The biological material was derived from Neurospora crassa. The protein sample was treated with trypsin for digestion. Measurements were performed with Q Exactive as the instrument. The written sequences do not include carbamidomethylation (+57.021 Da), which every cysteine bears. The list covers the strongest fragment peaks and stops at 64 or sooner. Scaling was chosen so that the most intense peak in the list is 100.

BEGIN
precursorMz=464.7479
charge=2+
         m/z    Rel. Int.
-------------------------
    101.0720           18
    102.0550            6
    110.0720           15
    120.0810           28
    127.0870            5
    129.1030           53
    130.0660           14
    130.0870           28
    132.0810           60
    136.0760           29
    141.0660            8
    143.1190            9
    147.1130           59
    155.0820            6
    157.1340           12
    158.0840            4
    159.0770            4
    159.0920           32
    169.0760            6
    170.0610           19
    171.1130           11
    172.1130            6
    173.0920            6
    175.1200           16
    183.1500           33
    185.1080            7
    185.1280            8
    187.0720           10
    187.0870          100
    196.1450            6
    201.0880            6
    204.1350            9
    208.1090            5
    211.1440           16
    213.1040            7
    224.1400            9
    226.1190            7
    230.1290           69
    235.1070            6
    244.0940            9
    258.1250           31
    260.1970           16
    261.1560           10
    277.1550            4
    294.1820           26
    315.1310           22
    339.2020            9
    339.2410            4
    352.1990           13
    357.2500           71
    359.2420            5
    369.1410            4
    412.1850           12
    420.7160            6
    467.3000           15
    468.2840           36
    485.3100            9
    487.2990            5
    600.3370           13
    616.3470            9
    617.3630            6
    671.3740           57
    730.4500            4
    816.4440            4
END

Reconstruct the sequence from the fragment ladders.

The precursor ion at m/z 464.7479 carries charge 2+, so its neutral mass is 927.481 Da.

y ions in order from the C-terminus, measured from water plus a proton (19.018):
y1 147.1130: +128.0952 = K
y2 260.1970: +113.0840 = L/I
y3 357.2500: +97.0530 = P
y4 485.3100: +128.0600 = Q
y5 600.3370: +115.0270 = D
y6 671.3740: +71.0370 = A
What remains between the final y ion and the whole peptide (MH+)? 257.11 = perhaps A + W, or E + Q (order unknown)

Sequence with mass gaps: (257.11 Da)ADQPLK. Each L may be isoleucine.

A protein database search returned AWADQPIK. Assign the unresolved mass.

257.11 = AW (calculated 257.116)
Whole peptide: calculated 927.481 Da, measured 927.481.

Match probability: 0.99
Matched peaks: immonium Q at 101.0720, y1-H2O+ at 129.1030, y1-NH3+ at 130.0870, y1+ at 147.1130, immonium W at 159.0920, a2+ at 230.1290, b2+ at 258.1250, y2+ at 260.1970, int. ADQ at 315.1310, int. QPI at 339.2020, y3-H2O+ at 339.2410, y3+ at 357.2500, int. ADQP at 412.1850, y7-NH3++ at 420.7160, y4-H2O+ at 467.3000, y4-NH3+ at 468.2840, y4+ at 485.3100, y5+ at 600.3370, y6+ at 671.3740